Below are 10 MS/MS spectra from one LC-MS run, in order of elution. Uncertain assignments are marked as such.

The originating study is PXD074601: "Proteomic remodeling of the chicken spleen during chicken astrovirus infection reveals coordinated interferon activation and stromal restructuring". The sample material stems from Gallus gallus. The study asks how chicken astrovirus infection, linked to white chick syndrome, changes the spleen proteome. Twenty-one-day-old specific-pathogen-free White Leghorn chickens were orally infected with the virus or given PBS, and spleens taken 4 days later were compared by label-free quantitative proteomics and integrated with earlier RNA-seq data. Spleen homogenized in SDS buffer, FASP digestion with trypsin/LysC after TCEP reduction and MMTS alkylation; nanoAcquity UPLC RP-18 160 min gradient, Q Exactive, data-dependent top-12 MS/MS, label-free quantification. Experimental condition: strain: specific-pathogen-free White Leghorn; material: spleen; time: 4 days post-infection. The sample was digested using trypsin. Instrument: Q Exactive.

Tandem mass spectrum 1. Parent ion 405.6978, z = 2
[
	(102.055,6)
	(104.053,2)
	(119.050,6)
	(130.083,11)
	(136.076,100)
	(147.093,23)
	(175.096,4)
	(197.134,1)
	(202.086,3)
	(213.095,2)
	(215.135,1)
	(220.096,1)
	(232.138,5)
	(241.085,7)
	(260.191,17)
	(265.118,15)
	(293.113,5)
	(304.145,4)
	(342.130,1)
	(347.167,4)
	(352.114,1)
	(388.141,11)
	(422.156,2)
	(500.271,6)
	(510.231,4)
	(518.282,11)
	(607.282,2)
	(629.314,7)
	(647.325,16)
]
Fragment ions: no assignments
Sequence: not identified

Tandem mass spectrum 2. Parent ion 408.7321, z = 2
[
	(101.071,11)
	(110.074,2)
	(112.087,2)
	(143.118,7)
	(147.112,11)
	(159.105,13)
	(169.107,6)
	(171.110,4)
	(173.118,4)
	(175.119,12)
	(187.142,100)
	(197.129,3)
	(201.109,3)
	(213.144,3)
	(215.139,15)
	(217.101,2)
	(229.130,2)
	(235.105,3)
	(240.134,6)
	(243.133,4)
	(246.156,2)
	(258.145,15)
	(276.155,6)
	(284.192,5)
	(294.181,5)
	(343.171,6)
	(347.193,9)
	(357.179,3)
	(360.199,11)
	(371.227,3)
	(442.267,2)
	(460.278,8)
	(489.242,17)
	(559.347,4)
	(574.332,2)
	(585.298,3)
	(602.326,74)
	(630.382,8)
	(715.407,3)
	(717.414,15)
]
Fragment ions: 112.09 (immonium R-NH3) | 175.12 (y1) | 187.14 (a2) | 197.13 (b2-H2O) | 215.14 (b2) | 229.13 (y2-NH3) | 243.13 (LE internal) | 246.16 (y2) | 343.17 (y3-NH3) | 357.18 (LEN internal) | 360.20 (y3) | 489.24 (y4) | 585.30 (y5-NH3) | 602.33 (y5) | 715.41 (y6)
Sequence: TILENAR (prob. 0.98)
Formula: C34H61N11O12
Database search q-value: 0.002
Organism: Gallus gallus

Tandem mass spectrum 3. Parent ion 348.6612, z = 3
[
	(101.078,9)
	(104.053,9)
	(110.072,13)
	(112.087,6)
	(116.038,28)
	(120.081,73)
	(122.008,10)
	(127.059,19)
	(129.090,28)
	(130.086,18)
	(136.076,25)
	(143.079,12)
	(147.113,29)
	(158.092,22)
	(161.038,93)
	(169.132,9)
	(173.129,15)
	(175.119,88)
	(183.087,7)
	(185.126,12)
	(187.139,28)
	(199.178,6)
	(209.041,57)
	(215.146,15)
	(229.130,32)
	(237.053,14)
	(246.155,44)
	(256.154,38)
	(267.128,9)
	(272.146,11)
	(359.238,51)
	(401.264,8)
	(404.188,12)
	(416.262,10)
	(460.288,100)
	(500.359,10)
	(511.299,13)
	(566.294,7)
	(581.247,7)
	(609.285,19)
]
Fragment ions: no assignments
Sequence: unassigned

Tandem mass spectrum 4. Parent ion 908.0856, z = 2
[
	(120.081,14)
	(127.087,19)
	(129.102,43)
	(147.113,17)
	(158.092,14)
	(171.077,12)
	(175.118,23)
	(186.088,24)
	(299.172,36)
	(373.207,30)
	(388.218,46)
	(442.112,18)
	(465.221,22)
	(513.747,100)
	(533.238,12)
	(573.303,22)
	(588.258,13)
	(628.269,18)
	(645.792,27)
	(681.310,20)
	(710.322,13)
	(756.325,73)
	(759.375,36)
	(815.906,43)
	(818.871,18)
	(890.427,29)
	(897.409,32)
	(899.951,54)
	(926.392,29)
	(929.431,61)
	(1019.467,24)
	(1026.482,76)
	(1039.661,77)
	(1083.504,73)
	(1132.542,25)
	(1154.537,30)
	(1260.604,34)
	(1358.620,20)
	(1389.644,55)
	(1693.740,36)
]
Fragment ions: no assignments
Sequence: not identified
Part of the spectrum fits: NALKEQLEEEEEAKR [z=2] - 175.12 (y1) | 186.09 (b2) | 299.17 (b3) | 890.43 (y7) | 1019.47 (y8) | 1132.54 (y9) | 1260.60 (y10) | 1389.64 (y11)

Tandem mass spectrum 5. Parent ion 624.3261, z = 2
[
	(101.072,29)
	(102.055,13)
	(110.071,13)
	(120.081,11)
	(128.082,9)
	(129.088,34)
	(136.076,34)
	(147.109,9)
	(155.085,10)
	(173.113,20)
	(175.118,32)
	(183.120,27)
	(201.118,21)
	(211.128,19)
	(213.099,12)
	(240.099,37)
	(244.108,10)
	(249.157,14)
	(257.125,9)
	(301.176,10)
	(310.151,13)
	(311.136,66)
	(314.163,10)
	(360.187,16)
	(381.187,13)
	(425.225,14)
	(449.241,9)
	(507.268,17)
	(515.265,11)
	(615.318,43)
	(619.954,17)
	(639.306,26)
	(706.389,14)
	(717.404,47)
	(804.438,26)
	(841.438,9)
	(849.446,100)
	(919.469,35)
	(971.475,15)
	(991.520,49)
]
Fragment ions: 101.07 (a1) | 102.06 (immonium E) | 120.08 (immonium F) | 175.12 (y1) | 240.10 (b2-NH3) | 257.13 (b2) | 310.15 (b3-H2O) | 311.14 (b3-NH3) | 381.19 (b4-H2O) | 425.23 (y7 2+) | 615.32 (precursor-H2O 2+) | 639.31 (y5) | 849.45 (y7) | 991.52 (y9)
Sequence: QQAAPISETFR (prob. 0.45)

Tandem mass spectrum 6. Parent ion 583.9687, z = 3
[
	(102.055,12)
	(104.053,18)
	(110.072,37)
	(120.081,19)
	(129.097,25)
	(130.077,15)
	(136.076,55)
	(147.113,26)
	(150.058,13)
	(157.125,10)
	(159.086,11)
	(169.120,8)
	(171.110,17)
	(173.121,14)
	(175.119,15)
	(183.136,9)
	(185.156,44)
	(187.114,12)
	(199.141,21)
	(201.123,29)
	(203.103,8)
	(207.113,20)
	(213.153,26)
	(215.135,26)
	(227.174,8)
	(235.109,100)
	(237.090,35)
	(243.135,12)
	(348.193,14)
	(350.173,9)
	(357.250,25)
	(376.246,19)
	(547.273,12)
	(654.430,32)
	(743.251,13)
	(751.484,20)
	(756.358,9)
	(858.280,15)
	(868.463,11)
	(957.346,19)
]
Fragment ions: 102.06 (immonium E) | 110.07 (immonium H) | 136.08 (immonium Y) | 175.12 (y1) | 376.25 (y7 2+) | 654.43 (y6) | 751.48 (y7)
Sequence: QYHEEPNTPPVLGLR (prob. 0.50)

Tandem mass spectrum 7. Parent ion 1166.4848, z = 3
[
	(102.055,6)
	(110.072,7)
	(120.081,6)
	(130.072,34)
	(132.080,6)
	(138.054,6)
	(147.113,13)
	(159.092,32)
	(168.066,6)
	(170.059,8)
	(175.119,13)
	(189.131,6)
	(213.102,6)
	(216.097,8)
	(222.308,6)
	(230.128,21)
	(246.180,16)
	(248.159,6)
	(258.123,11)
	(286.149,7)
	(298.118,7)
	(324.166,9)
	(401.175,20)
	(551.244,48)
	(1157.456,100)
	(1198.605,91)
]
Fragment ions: no assignments
Sequence: unknown

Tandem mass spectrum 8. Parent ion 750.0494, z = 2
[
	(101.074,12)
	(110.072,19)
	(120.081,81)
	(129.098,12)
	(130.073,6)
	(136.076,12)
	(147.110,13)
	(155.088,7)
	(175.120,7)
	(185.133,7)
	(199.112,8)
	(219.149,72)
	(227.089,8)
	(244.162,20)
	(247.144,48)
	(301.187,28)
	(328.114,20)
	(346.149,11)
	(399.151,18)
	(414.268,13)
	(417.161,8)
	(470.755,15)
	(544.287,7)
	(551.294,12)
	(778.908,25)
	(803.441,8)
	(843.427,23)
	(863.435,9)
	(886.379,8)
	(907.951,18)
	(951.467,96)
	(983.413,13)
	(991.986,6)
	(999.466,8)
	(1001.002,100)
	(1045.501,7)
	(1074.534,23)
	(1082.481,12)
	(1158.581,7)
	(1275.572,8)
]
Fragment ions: no assignments
Sequence: no confident match

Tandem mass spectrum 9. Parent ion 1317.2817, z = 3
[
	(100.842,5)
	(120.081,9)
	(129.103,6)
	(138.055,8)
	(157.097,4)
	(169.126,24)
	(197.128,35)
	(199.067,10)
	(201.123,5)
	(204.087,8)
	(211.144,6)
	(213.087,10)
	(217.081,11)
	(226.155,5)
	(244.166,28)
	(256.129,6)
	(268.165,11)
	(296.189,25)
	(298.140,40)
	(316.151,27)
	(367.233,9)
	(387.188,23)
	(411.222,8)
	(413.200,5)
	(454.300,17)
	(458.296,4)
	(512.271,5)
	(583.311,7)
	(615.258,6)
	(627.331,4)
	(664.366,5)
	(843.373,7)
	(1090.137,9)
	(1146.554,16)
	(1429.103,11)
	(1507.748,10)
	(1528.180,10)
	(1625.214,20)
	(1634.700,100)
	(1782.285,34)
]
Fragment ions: 120.08 (immonium F) | 129.10 (y1-H2O) | 197.13 (PV internal) | 201.12 (TV internal) | 211.14 (PI internal) | 213.09 (PD internal) | 217.08 (b2) | 226.16 (y2-H2O) | 244.17 (y2) | 268.17 (VAP internal) | 298.14 (b3-H2O) | 316.15 (b3) | 367.23 (VAPV internal) | 387.19 (b4) | 411.22 (VVPD internal) | 413.20 (PDLS internal) | 454.30 (y4) | 583.31 (b6) | 615.26 (PDLSSD internal) | 664.37 (b7-H2O) | 1146.55 (y10) | 1634.70 (y29 2+)
Sequence: DTVAPVVPDLSSDIDTSNFDDIDEDKGEEETFPIPK (prob. 0.60)

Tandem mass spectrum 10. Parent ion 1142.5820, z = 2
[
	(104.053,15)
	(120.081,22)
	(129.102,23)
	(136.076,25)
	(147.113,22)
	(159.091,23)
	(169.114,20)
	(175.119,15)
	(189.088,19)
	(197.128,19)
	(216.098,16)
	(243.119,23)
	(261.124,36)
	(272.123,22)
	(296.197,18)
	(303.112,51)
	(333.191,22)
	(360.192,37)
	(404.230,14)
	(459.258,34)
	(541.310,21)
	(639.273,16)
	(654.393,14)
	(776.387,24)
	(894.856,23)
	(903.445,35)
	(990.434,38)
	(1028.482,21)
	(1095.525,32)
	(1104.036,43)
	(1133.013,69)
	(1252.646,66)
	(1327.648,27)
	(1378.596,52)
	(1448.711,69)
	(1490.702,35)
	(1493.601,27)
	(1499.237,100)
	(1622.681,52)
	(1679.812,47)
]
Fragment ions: no assignments
Sequence: not identified